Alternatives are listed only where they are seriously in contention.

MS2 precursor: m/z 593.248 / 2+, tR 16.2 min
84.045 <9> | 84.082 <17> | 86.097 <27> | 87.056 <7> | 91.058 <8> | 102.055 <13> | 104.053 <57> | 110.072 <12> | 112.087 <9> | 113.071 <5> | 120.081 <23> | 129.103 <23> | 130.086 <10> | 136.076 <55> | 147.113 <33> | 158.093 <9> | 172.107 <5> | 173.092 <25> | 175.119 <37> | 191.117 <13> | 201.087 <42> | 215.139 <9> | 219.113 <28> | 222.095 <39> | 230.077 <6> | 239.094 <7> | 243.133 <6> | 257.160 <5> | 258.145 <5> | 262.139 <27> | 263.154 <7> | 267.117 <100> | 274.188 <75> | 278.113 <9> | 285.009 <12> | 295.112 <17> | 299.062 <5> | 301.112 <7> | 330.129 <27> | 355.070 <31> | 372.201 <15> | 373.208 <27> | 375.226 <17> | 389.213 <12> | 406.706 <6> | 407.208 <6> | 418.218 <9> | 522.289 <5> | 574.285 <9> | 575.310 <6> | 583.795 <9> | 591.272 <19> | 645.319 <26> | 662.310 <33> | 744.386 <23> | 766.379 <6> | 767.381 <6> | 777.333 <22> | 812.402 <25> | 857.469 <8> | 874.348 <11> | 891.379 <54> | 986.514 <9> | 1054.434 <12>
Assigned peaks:
y1 +R 175.119
y2 +V 274.188
y3 +D 389.213
y5 +SD 591.272
y6 +A 662.310
y7 +D 777.333
y8 +N 891.379
y9 +Y 1054.434
b2 +MY 295.112
y1-17 158.093
y2-17 257.160
y8-17 874.348
a2 267.117
internal ND 230.077
internal YN 278.113
internal NDA 301.112
internal DDV 330.129
imm N 87.056
imm M 104.053
imm R-17 112.087
imm Y 136.076
Sequence: MYNDASDDVR
Reliability: very strong, 99%
Mods: none
Bonds covered: 8 of 9
Residues the ladder does not order: S6-D7

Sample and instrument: Digestion was done with trypsin. Fragmentation used: HCD.